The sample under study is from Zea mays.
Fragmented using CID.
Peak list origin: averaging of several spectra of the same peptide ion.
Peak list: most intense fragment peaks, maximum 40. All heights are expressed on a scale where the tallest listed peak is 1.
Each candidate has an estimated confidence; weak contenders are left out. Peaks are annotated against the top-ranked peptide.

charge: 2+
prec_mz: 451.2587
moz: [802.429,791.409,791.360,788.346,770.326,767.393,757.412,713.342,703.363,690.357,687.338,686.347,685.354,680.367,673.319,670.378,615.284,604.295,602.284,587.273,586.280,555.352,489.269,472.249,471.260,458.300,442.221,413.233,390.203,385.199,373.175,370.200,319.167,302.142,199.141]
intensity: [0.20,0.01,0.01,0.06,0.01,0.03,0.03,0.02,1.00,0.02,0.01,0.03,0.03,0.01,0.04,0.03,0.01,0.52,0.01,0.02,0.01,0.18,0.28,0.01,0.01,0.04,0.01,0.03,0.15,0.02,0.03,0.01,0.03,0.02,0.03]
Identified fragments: 199.14 -> b(2)+ | 302.14 -> y(3)-NH3+ | 319.17 -> y(3)+ | 373.18 -> y(4)-NH3+ | 385.20 -> int. VDVA | 390.20 -> y(4)+ | 413.23 -> b(4)+ | 471.26 -> y(5)-H2O+ | 489.27 -> y(5)+ | 586.28 -> y(6)-H2O+ | 587.27 -> y(6)-NH3+ | 604.30 -> y(6)+ | 685.35 -> y(7)-H2O+ | 703.36 -> y(7)+ | 802.43 -> y(8)+
Shortlist:
* VVVDVAGSR - 99%
Bonds covered: 6 of 8
Order taken from the database: G7-R9